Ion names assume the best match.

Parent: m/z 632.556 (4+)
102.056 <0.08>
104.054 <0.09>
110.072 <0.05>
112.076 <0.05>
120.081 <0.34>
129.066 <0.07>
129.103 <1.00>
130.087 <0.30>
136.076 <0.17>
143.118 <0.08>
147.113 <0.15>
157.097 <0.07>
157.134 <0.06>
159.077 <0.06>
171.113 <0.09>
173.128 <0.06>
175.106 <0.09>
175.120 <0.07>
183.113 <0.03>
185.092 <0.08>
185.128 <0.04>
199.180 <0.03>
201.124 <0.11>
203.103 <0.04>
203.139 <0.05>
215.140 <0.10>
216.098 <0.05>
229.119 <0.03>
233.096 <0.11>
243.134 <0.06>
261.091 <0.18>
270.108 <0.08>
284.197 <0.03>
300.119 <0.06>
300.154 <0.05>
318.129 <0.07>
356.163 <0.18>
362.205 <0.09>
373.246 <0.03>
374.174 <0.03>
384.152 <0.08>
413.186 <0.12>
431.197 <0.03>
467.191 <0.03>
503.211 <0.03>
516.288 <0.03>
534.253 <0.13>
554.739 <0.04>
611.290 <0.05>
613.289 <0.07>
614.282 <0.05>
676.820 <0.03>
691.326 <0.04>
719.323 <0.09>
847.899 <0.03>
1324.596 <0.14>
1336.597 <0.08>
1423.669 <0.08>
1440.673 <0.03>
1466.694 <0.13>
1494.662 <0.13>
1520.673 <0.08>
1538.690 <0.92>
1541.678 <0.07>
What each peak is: 147.113 is y(1); 362.205 is y(3); 534.253 is y(5); 613.289 is y(17)^3; 203.103 is b(2); 318.129 is b(3); 1324.596 is b(13); 1423.669 is b(14); 1538.690 is b(15); 129.103 is y(1)-H2O; 130.087 is y(1)-NH3; 614.282 is y(6)-NH3; 185.092 is b(2)-H2O; 300.119 is b(3)-H2O; 1520.673 is b(15)-H2O; 175.106 is a(2); 270.108 is int(PGD); 384.152 is int(PGDN); 104.054 is imm. M
Sequence: TTDITGTVTLPEGVDMVKPGDNTK plus a calcium ion in place of two protons (+37.947 Da), site not determined 40%

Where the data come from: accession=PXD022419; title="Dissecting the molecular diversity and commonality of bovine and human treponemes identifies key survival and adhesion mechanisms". Experimental condition: material: cell pellet. Peptides were produced with trypsin as the protease. Instrument for these spectra: Q Exactive.